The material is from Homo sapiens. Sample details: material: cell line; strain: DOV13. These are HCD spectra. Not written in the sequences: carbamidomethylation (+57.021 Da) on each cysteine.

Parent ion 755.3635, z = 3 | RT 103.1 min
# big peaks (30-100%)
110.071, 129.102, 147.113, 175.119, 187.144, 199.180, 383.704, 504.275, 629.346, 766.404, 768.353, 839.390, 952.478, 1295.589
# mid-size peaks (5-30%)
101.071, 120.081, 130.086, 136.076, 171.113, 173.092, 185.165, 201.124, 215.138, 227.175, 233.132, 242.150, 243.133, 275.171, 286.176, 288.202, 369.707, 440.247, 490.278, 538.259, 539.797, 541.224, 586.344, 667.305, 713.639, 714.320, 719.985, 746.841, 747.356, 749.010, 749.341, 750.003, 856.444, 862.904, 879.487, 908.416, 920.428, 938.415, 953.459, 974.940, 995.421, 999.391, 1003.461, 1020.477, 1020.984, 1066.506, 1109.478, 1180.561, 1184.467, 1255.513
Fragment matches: 839.390 y7; 768.353 y6; 175.119 y1; 952.478 y8; 1295.589 y11; 136.076 immonium Y; 286.176 LAT internal; 538.259 y4; 667.305 y5; 101.071 immonium Q; 1180.561 y10; 1066.506 y9
Likeliest peptide: (+43.01)-DVNVQRTLDNNLATEAYER (probable)
Formula: C93H150N30O36; Theoretical neutral mass: 2263.0829 Da; Precursor error: -6.3 ppm; From protein: Serine/threonine-protein kinase MRCK alpha (CDC42BPA, Q5VT25); Precursor neutral mass: 2263.069 Da